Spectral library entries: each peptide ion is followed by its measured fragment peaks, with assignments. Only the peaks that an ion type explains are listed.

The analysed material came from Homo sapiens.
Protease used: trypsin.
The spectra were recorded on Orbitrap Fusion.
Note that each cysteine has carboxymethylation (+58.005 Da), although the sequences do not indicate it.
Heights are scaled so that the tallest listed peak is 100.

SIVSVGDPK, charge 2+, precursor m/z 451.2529
mz[129.1022] = 23 y1-18
mz[130.0865] = 6 y1-17
mz[147.1127] = 15 y1
mz[159.1131] = 5 internal-VS-28
mz[173.1284] = 100 a2
mz[187.1077] = 12 internal-VS
mz[201.1236] = 38 b2
mz[226.1553] = 14 y2-18
mz[244.1660] = 88 y2
mz[272.1244] = 5 internal-VGD
mz[416.2153] = 7 y4
mz[515.2857] = 7 y5
mz[602.3180] = 20 y6
mz[701.3885] = 32 y7
Conf.: 99%

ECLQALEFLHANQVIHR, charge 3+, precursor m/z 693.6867
mz[110.0720] = 40 imm. H
mz[120.0817] = 18 imm. F
mz[157.1337] = 15 internal-AL-28
mz[175.1200] = 38 y1
mz[185.1303] = 18 internal-AL
mz[228.1363] = 26 internal-QV
mz[242.1518] = 26 internal-LQ
mz[243.1367] = 19 internal-LE
mz[263.0722] = 61 a2
mz[273.0571] = 17 b2-18
mz[291.0672] = 44 b2
mz[295.1516] = 13 y2-17
mz[313.1893] = 17 internal-LQA
mz[386.1426] = 19 b3-18
mz[425.2684] = 30 y3
mz[487.7723] = 64 y8^2
mz[524.3371] = 21 y4
mz[544.3171] = 19 y9^2
mz[609.3278] = 15 y10-17^2
mz[673.3710] = 13 y11-18^2
mz[766.4363] = 40 y6
mz[774.4326] = 21 y13^2
mz[829.9492] = 21 y14-17^2
mz[837.4793] = 100 y7
mz[974.5340] = 85 y8
mz[1087.6061] = 22 y9
Conf.: 99%

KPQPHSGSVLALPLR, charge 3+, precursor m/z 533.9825
mz[110.0724] = 14 imm. H
mz[175.1200] = 40 y1
mz[338.1857] = 31 b6^2
mz[368.2358] = 30 y3-17
mz[385.2572] = 55 y3
mz[401.2068] = 27 b8-18^2
mz[410.2138] = 37 b8^2
mz[498.3441] = 49 y4
mz[569.3815] = 100 y5
mz[682.4677] = 69 y6
mz[819.4164] = 28 b8
Conf.: 99%

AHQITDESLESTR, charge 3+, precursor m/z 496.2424
mz[110.0715] = 4 imm. H
mz[112.0872] = 2 imm. R-17
mz[158.0929] = 6 y1-17
mz[171.0769] = 4 internal-ST-18
mz[173.1289] = 17 internal-SL-28
mz[175.1195] = 21 y1
mz[181.1087] = 2 a2
mz[189.0872] = 3 internal-ST
mz[199.0720] = 7 internal-TD-18
mz[201.1239] = 5 internal-SL
mz[209.1040] = 21 b2
mz[214.1555] = 3 internal-QI-28
mz[215.1399] = 4 internal-IT
mz[217.0826] = 8 internal-TD
mz[242.1505] = 3 internal-QI
mz[243.1351] = 3 internal-LE
mz[245.0774] = 6 internal-DE
mz[259.1413] = 5 y2-17
mz[266.1251] = 3 internal-HQ
mz[267.1472] = 2 b5-18^2
mz[276.1675] = 6 y2
mz[303.1683] = 3 y5^2
mz[320.1378] = 2 b3-17
mz[324.6609] = 2 b6-18^2
mz[337.1639] = 31 b3
mz[346.1263] = 2 internal-TDE
mz[346.1754] = 3 y3-17
mz[363.2008] = 47 y3
mz[422.2533] = 2 a4
mz[450.2487] = 18 b4
mz[458.2283] = 2 internal-QITD
mz[474.2337] = 16 y4-18
mz[492.2447] = 100 y4
mz[533.2856] = 7 b5-18
mz[551.2961] = 7 b5
mz[605.3287] = 32 y5
mz[648.3139] = 5 b6-18
mz[666.3250] = 18 b6
mz[674.3541] = 3 y6-18
mz[692.3616] = 26 y6
mz[767.3746] = 2 a7
mz[777.3556] = 3 b7-18
mz[795.3677] = 12 b7
mz[803.3967] = 4 y7-18
mz[821.4035] = 4 y7
mz[864.3896] = 21 b8-18
mz[882.4000] = 13 b8
mz[936.4324] = 2 y8
Conf.: 99%